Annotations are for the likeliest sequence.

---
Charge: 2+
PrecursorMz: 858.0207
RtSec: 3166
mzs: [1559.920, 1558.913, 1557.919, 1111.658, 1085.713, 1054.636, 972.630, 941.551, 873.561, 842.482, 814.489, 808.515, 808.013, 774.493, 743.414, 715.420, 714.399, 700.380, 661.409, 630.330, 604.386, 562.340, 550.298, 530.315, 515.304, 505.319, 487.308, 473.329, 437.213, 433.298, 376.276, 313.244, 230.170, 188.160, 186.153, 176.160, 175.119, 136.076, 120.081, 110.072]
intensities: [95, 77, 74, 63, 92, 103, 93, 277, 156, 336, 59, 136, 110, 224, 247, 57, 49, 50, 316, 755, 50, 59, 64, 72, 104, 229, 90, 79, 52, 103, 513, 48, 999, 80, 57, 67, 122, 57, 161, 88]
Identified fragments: 376.276: y1, 505.319: y2, 604.386: y3, 661.409: y4, 774.493: y5, 873.561: y6, 972.630: y7, 1085.713: y8, 515.304: b2, 630.330: b3, 743.414: b4, 842.482: b5, 941.551: b6, 1054.636: b7, 1111.658: b8, 487.308: a2, 715.420: a4, 814.489: a5, 230.170: tag ion
Putative peptide: [TMT6plex]-GK[Succinyl]DIVVLGVEK[TMT6plex]
Match probability: 0.90
Modified residues: a TMT 6/10/11-plex tag on the N-terminus, succinylation on K2 and a TMT 6/10/11-plex tag on K11
Formula: C72[13C]8H137N15[15N]2O23
Precursor error: -0.8 ppm
Explained intensity: 74%
Protein: Proteasome subunit alpha type-7 (Psma7, Q9Z2U0)
Residues: 37-47
Residues the ladder does not order: G1-K2

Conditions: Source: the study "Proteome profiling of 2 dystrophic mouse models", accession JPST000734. Source organism: Mus musculus. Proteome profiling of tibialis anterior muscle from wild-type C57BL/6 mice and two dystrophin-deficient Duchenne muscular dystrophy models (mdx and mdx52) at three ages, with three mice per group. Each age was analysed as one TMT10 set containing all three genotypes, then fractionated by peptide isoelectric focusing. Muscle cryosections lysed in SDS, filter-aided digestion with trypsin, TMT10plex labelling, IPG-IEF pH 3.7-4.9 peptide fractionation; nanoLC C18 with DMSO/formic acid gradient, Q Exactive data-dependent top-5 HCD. Sample conditions: strain: C57BL/6 background; material: tibialis anterior muscle; health: mixed: healthy and Duchenne muscular dystrophy models; time: 16 weeks of age; multiplexed genotypes: wild type, mdx, mdx52 (3 mice each); fraction: IEF fraction 28. The peptides result from digestion with trypsin. Precursors were fragmented using HCD; instrument: Q Exactive.